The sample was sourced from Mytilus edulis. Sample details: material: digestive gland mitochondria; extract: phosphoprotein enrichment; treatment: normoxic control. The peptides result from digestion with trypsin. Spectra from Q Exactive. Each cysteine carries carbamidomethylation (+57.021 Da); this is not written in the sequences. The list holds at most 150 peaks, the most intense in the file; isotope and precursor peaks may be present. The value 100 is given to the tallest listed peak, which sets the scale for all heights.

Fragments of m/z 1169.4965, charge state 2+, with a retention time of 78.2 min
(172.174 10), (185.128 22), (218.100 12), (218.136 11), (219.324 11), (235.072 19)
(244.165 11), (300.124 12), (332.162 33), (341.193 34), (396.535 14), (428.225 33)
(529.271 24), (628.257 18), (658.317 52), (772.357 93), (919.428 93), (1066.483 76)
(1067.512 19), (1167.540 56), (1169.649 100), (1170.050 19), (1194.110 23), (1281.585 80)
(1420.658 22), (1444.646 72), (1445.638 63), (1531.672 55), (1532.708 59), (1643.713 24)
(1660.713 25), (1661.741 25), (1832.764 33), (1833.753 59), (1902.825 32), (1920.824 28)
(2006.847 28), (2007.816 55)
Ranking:
1) AIM(+15.99)SSGDESYNTFFNETSHGK (99%)
Mods: oxidation on M3 | Formula: C99H144N26O38S | Calculated mass: 2336.9856 Da | Precursor mass error: -3.0 ppm | Intensity explained: 66% | Protein: TUBA (MEDL_33613, A0A8S3SH29) | Location: 1043-1063 | Taxon: Mytilus edulis
Assigned peaks: 185.13: b2 | 332.16: b3 | 341.19: y3 | 428.23: y4 | 529.27: y5 | 658.32: y6 | 772.36: y7 | 919.43: y8 | 1066.48: y9 | 1167.54: y10 | 1281.59: y11 | 1444.65: y12 | 1445.64: y12 M+1 | 1531.67: y13 | 1643.71: y14-17 | 1660.71: y14 | 1832.76: y16 | 1833.75: y16 M+1 | 2006.85: y18